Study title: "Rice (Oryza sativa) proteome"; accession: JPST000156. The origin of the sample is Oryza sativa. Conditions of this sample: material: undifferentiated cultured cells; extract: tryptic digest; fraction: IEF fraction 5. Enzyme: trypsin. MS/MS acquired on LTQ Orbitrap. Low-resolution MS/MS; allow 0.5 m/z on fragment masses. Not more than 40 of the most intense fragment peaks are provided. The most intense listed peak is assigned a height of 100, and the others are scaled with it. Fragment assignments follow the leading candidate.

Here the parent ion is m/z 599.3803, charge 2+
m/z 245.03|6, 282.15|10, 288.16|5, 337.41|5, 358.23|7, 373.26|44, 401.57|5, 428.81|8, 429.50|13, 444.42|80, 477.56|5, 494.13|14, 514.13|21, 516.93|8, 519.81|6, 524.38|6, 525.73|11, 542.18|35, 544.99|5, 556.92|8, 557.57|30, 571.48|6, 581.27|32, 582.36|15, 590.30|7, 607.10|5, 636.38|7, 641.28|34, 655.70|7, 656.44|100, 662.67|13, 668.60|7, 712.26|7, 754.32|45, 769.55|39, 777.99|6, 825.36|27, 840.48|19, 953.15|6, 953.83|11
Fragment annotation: b2 (245.03) | b3 (358.23) | y3 (373.26) | b4 (429.50) | y4 (444.42) | y9++ (477.56) | y10-H2O++ (516.93) | b5-H2O (524.38) | y10++ (525.73) | b5 (542.18) | y5 (557.57) | precursor-H2O++ (590.30) | b6 (641.28) | y6 (656.44) | b7 (754.32) | y7 (769.55) | b8 (825.36) | y8 (840.48) | y9 (953.83)
ID: FPLAIVLAPTR
Match confidence: 0.99
Mods: none | Elemental formula: C58H96N14O13 | Calculated mass: 1196.7281 Da | Share of listed intensity explained: 73% | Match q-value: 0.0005 | Neutral mass: 1196.746 Da | Order taken from the database: P9-R11